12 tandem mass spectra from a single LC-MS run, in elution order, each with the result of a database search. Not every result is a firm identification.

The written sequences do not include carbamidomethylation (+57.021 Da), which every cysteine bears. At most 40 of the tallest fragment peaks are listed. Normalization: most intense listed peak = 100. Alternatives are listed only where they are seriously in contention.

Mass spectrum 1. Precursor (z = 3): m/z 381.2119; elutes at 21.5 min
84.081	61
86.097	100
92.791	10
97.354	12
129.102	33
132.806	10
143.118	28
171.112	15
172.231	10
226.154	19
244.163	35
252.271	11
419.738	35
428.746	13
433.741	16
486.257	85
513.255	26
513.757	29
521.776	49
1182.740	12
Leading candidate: VADGSDKPKPK
Reliability: 90%
Also possible: none close
Mass error: -0.0 ppm
Explained intensity: 61%
From protein: Transcription termination/antitermination protein NusG (nusG, Q88QP6)
Identified fragments:
84.081	K-NH3 immonium
129.102	y1-H2O
143.118	a2
171.112	b2
226.154	y2-H2O
244.163	y2
419.738	y8-H2O^2
428.746	y8^2
486.257	y9^2
521.776	y10^2

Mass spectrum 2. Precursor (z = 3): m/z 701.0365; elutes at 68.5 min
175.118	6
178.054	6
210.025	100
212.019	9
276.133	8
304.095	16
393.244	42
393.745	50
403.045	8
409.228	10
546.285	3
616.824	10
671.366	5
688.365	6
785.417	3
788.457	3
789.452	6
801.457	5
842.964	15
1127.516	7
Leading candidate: GMDIGSAKPSKEVLAAHPHR
Reliability: 80%
Also possible: GMDIGTAKPSKDVLAAHPHR 10%
The fragments do not clearly separate these candidates.
Identified fragments, taking the likeliest candidate:
175.118	y1
304.095	b3
409.228	y3
546.285	y4
671.366	y12^2
688.365	y6
801.457	y7
842.964	y16^2

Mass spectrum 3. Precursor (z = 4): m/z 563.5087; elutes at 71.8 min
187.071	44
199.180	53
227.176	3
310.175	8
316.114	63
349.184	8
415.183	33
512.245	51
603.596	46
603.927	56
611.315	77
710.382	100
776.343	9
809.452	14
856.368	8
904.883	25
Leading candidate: IITDPCTSCHGEGRVEEYK
Reliability: 90%
Also possible: none close
Mass error: +0.5 ppm
Explained intensity: 35%
From protein: Chaperone protein DnaJ (dnaJ, Q88DU3)
Identified fragments:
199.180	a2
227.176	b2
310.175	y2
603.596	y15^3
603.927	y15^3 iso1
776.343	y13^2
856.368	y14^2
904.883	y15^2

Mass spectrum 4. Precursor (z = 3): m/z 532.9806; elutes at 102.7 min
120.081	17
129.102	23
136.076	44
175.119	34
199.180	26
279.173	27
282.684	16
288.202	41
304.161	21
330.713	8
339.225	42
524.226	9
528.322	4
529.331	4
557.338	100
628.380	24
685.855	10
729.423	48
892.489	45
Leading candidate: HKVNILYTAPTAIR
Reliability: 90%
Also possible: none close
Mass error: +3.3 ppm
Explained intensity: 67%
From protein: Acetyl-coenzyme A synthetase 1 (acsA1, Q88EH6)
Identified fragments:
136.076	Y immonium
175.119	y1
279.173	y5^2
288.202	y2
557.338	y5
628.380	y6
729.423	y7
892.489	y8

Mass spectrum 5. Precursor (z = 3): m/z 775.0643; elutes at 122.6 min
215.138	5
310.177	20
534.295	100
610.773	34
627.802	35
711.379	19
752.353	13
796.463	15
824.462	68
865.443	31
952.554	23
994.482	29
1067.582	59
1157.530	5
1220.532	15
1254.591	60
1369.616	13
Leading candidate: STKPELGIKDPYELNEAQYK
Reliability: 90%
Also possible: none close
Mass error: -1.4 ppm
Explained intensity: 38%
From protein: Spermidine/putrescine ABC transporter substrate-binding protein (B8W72_28165, A0A1Y3KD58)
Identified fragments:
310.177	y2
627.802	y10^2
752.353	y6
865.443	y7
994.482	y8
1157.530	y9
1254.591	y10
1369.616	y11

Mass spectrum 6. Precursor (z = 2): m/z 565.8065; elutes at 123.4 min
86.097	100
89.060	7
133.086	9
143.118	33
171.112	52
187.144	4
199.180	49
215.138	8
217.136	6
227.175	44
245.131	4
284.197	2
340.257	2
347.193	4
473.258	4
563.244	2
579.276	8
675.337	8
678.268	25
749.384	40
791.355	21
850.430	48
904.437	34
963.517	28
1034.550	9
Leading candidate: ILLIDDDSAR
Reliability: 90%
Also possible: none close
Mass error: +0.5 ppm
Explained intensity: 50%
From protein: Transcriptional regulator FleQ (fleQ, Q88ET0)
Identified fragments:
86.097	L/I immonium
199.180	a2
227.175	b2
340.257	b3
563.244	y5
678.268	y6
791.355	y7
904.437	y8

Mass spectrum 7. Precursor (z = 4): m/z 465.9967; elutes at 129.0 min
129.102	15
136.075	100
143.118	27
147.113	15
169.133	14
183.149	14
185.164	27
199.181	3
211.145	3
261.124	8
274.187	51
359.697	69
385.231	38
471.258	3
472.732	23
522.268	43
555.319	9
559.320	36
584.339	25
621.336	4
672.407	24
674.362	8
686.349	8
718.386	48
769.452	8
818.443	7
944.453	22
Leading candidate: GKVDALYAVGSNMTHAVK
Reliability: 90%
Also possible: none close
Mass error: +0.7 ppm
Explained intensity: 40%
From protein: UDP-N-acetylmuramoyl-tripeptide--D-alanyl-D-alanine ligase (murF, Q88N80)
Identified fragments:
129.102	y1-H2O
136.075	Y immonium
147.113	y1
471.258	b5
472.732	y9^2
522.268	y10^2
555.319	y5
584.339	b6
818.443	b8
944.453	y9

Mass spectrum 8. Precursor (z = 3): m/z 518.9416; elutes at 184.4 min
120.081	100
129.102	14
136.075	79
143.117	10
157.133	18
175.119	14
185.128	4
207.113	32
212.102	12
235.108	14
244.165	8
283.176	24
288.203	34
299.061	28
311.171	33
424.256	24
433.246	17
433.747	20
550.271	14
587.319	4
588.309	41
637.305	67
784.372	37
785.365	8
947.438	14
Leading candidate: LAPGGVLYFSNNFR
Reliability: 90%
Also possible: none close
Mass error: +2.5 ppm
Explained intensity: 72%
From protein: Ribosomal RNA large subunit methyltransferase K/L (rlmL, Q88L39)
Identified fragments:
120.081	F immonium
136.075	Y immonium
157.133	a2
175.119	y1
185.128	b2
207.113	int FS-CO
212.102	int PGG
235.108	int FS
311.171	int PGGV
424.256	int PGGVL
433.246	int GVLY
550.271	y4
587.319	int PGGVLY
637.305	y5
784.372	y6
947.438	y7

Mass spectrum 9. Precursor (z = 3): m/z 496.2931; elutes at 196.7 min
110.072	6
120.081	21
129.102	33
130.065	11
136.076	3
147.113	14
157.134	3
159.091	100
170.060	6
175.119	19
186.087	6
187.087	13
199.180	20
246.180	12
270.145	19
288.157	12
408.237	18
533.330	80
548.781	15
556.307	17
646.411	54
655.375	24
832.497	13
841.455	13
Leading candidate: GQKLEVWISSLVK
Reliability: 99%
Also possible: none close
Mass error: +1.3 ppm
Explained intensity: 78%
From protein: HTH tetR-type domain-containing protein (PP_1941, Q88LJ1)
Identified fragments:
129.102	y1-H2O
147.113	y1
159.091	W immonium
186.087	b2
246.180	y2
270.145	b5-NH3^2
288.157	int ISS
408.237	y7-NH3^2
533.330	y5
556.307	b5
646.411	y6
655.375	b6
832.497	y7
841.455	b7

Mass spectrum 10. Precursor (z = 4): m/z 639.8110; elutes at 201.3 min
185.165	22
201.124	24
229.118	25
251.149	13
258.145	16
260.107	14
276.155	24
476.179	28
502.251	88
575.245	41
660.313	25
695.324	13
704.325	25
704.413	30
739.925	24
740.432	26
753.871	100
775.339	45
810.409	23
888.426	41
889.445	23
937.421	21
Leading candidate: VCSEVFGSAIVEFDKIDSAPEEK
Reliability: 99%
Also possible: none close
Mass error: +1.9 ppm
Explained intensity: 83%
From protein: Elongation factor Tu-A (tufA, Q88QP8)
Identified fragments:
201.124	int EV-CO
229.118	int EV
258.145	y2-H2O
260.107	b2
276.155	y2
476.179	b4
502.251	y4
575.245	b5
660.313	y6
695.324	y12-H2O^2
704.325	y12^2
753.871	y13^2
775.339	y7
810.409	y14^2
888.426	y8
889.445	y16^2
937.421	b9

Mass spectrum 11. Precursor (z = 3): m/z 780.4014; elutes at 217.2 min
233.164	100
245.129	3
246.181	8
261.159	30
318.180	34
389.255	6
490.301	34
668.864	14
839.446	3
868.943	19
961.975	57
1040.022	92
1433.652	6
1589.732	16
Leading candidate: FIGVGEGIDDLRTFEAEPFVK
Reliability: 90%
Also possible: none close
Mass error: -0.9 ppm
Explained intensity: 93%
From protein: Signal recognition particle receptor FtsY (ftsY, Q88CR9)
Identified fragments:
233.164	a2
245.129	int PF
246.181	y2
261.159	b2
318.180	b3
490.301	y4
668.864	y11^2
868.943	y15^2
961.975	y17^2
1040.022	y19^2

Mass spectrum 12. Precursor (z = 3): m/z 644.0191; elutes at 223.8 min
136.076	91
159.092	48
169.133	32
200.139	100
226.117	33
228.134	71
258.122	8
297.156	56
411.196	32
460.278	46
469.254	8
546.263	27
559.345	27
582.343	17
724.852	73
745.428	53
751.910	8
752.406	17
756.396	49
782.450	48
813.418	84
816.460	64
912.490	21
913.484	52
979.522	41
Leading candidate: NLSLPQGQLYAWVALEK
Reliability: 90%
Also possible: none close
Mass error: -0.3 ppm
Explained intensity: 61%
From protein: Iron-chelator utilization protein (PP_1056, Q88NZ7)
Identified fragments:
136.076	Y immonium
159.092	W immonium
200.139	a2
226.117	int PQ
228.134	b2
258.122	int AW
297.156	b3-H2O
411.196	int PQGQ
460.278	y4
559.345	y5
745.428	y6
751.910	y13^2
816.460	y7
979.522	y8

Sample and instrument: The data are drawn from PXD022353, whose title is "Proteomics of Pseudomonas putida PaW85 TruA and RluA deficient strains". Taxonomy: Pseudomonas putida KT2440. Sample conditions: strain: PaW85 (KT2440 isogenic); material: whole cells; genotype: truA deletion; medium: M9 glucose + casamino acids; time: mid-log phase. The proteins had been digested by trypsin. Note that the instrument was LTQ Orbitrap XL.